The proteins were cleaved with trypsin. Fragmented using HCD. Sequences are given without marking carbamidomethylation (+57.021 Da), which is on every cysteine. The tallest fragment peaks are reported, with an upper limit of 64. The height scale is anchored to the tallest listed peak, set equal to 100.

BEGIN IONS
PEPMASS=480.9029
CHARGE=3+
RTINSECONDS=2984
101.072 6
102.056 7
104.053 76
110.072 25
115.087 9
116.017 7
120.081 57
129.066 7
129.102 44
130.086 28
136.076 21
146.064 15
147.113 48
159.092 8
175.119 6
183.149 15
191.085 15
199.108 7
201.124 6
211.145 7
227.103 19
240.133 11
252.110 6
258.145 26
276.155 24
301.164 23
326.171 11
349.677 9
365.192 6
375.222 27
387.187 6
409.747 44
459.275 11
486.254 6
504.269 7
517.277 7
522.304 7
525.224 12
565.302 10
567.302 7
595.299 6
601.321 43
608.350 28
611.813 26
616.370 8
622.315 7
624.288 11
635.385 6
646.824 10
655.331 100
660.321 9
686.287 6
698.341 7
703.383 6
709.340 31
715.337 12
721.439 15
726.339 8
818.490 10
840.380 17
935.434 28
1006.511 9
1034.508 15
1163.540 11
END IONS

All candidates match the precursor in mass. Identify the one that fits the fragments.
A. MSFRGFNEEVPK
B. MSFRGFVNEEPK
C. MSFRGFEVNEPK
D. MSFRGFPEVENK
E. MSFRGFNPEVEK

E
Count of matched b and y ions: 7 for A, 4 for B, 4 for C, 4 for D and 10 for E.

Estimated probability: 99%
Peaks accounted for:
- E immonium, 102.056
- M immonium, 104.053
- F immonium, 120.081
- y1-H2O, 129.102
- y1-NH3, 130.086
- y1, 147.113
- a2, 191.085
- int PE-CO, 199.108
- int PE, 227.103
- y2-H2O, 258.145
- y2, 276.155
- y5^2+, 301.164
- int PEV, 326.171
- y3, 375.222
- y4-H2O, 486.254
- y4, 504.269
- b9-NH3^2+, 525.224
- y5, 601.321
- y10^2+, 611.813
- y11-NH3^2+, 646.824
- y11^2+, 655.331
- y6-NH3, 698.341
- b6, 726.339
- b7, 840.380